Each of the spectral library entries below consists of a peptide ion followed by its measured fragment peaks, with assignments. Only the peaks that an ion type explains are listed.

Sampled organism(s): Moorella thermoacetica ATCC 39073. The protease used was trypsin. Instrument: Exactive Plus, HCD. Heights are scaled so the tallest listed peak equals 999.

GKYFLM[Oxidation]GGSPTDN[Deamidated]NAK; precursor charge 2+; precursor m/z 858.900
129.103|999 y(1)-H2O
130.086|230 y(1)-NH3
136.076|181 immonium Y
147.113|383 y(1)
186.124|802 b(2)
218.150|451 y(2)
283.144|336 int YF-CO
311.139|387 int YF
315.166|160 y(3)-NH3
331.177|534 b(3)-H2O
332.194|664 y(3)
349.187|590 b(3)
424.225|156 int YFL
447.220|869 y(4)
468.264|268 a(4)
496.255|422 b(4)
543.208|141 int PTDN[Deamidated]N
562.242|186 y(5)
609.340|313 b(5)
692.376|374 b(6)-CH4SO
742.339|137 y(7)-H2O
760.347|752 y(7)
826.900|362 precursor-CH4SO^2
847.384|226 y(8)
893.450|144 b(9)-CH4SO
904.402|273 y(9)
957.456|172 b(9)
961.423|880 y(10)
1044.462|646 y(11)-CH4SO
1108.460|460 y(11)
1157.539|311 y(12)-CH4SO
1221.547|259 y(12)
1304.608|190 y(13)-CH4SO
1368.619|193 y(13)
Estimated confidence: 95%

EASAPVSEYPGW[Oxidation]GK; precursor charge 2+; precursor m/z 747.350
129.103|186 y(1)-H2O
136.076|74 immonium Y
147.113|70 y(1)
155.082|83 int PG
159.077|96 int AS
169.134|457 int PV-CO
173.092|164 a(2)
183.077|151 b(2)-H2O
197.129|192 int PV
201.087|180 b(2)
204.134|100 y(2)
270.109|401 b(3)-H2O
284.161|52 int PVS
288.119|206 b(3)
341.146|191 b(4)-H2O
357.155|94 int PGW[Oxidation]
388.198|97 y(3)-H2O
406.208|63 y(3)
413.203|99 int PVSE
463.231|63 y(4)
560.283|999 y(5)
568.275|208 y(10)^2
576.267|67 int PVSEY
723.345|252 y(6)
852.389|65 y(7)
939.421|439 y(8)
1038.490|111 y(9)
1117.538|57 y(10)-H2O
1135.543|546 y(10)
Estimated confidence: 90%

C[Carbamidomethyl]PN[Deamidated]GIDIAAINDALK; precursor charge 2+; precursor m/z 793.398
129.102|651 y(1)-H2O
130.086|298 y(1)-NH3
133.043|447 a(1)
147.113|578 y(1)
230.095|313 a(2)
258.090|366 b(2)
260.197|343 y(2)
331.233|382 y(3)
373.117|624 b(3)
383.194|205 int PN[Deamidated]GI
413.112|422 b(4)-NH3
430.139|349 b(4)
446.262|215 y(4)
560.303|540 y(5)
641.225|204 b(6)-NH3
658.248|209 b(6)
673.388|364 y(6)
713.382|738 y(14)^2
744.427|572 y(7)
784.392|428 precursor-H2O^2
815.462|999 y(8)
913.405|288 b(9)
928.544|473 y(9)
1043.572|942 y(10)
1156.659|206 y(11)
1213.677|431 y(12)
1328.704|428 y(13)
Estimated confidence: 99%